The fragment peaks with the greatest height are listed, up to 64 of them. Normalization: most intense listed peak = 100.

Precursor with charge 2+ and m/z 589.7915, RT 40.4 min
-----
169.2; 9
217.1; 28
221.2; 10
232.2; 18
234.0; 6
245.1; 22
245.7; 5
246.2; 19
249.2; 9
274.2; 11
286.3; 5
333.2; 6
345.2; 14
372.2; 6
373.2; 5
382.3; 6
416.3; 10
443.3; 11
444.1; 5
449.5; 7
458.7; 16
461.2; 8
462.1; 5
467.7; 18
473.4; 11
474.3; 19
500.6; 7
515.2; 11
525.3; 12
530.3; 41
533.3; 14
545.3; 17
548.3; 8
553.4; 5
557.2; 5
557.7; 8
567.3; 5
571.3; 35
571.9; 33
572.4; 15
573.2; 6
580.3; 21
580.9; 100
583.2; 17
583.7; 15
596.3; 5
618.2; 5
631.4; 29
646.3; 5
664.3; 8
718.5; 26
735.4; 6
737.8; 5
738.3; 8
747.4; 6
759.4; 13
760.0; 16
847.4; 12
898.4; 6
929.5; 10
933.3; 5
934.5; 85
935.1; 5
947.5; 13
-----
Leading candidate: LMSESTGGAIGR
Match confidence: very strong
Other possibilities: nothing close
Molecular formula: C47H83N15O18S
Precursor mass error: -6.5 ppm
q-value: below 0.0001
Protein match: Uncharacterized protein (AB1Y20_009231, A0AB34K1I4)
Location: 252-263
Species: Prymnesium parvum
Precursor neutral mass: 1177.568 Da
Peak labels:
- a2, 217.1
- y2, 232.2
- b2, 245.1
- y3, 345.2
- y4, 416.3
- b4-H2O, 443.3
- b4, 461.2
- y10++, 467.7
- y5, 473.4
- y6, 530.3
- y11++, 533.3
- b5, 548.3
- p-H2O++, 580.9
- y7, 631.4
- y8, 718.5
- a8, 735.4
- y9, 847.4
- b10-H2O, 929.5
- y10, 934.5
- b10, 947.5

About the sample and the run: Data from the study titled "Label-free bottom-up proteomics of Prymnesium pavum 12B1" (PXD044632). Material from Prymnesium parvum was analysed. Conditions of this sample: strain: 12B1; material: lyophilized cell pellet; extract: tryptic peptides (urea/SDS lysate). Digestion was done with trypsin. The measurements used Orbitrap Fusion as the mass spectrometer and CID for fragmentation. MS2 resolution: low (0.5 m/z tolerance).